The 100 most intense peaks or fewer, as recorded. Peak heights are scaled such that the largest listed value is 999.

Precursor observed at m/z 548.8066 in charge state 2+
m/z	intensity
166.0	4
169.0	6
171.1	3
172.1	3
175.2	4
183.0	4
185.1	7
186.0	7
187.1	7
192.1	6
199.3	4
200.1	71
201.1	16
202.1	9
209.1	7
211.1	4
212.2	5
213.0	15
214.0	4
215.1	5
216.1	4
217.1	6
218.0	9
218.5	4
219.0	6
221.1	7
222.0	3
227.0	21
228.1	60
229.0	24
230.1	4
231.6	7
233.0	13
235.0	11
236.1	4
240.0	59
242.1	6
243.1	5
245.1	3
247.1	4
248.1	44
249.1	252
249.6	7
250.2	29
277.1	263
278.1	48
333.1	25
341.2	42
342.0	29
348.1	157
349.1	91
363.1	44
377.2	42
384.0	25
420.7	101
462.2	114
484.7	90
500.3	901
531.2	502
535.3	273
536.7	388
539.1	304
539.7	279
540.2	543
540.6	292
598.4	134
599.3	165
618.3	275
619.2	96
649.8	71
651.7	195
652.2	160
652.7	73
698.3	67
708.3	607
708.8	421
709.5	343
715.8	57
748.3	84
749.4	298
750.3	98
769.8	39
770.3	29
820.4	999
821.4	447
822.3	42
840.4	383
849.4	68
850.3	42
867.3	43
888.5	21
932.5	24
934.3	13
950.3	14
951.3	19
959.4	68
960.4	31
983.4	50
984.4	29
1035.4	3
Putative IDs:
  LYAMGVLTTK (almost certain)
Chemical formula: C50H85N11O14S
Precursor mass error: -1.1 ppm
Cleavages seen: 7 of 9
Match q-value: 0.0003
Protein match: U3 small nucleolar ribonucleoprotein protein IMP3 (IMP3, P32899)
Position in protein: 82-91
Neutral mass: 1095.599 Da
Labelled peaks: y2 (248.1), a2 (249.1), b2 (277.1), b3 (348.1), y3 (349.1), y4 (462.2), precursor-H2O++ (540.2), y6 (618.3), y6 isotope (619.2), b7 (748.3), y7 (749.4), y7 isotope (750.3), y8 (820.4), y8 isotope (821.4), b8 (849.4), b8 isotope (850.3), b9-H2O (932.5), y9 (983.4), y9 isotope (984.4)

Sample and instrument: The sample material stems from Saccharomyces cerevisiae. Sample details: material: Rad3-protein A immunoprecipitate (TFIIH) from whole-cell extract; medium: CSM minus leucine; extract: IgG pull-down, TEV elution, trypsin digest. Proteolytic enzyme: trypsin. Run on Orbitrap Eclipse. MS2 resolution: low (0.5 m/z tolerance).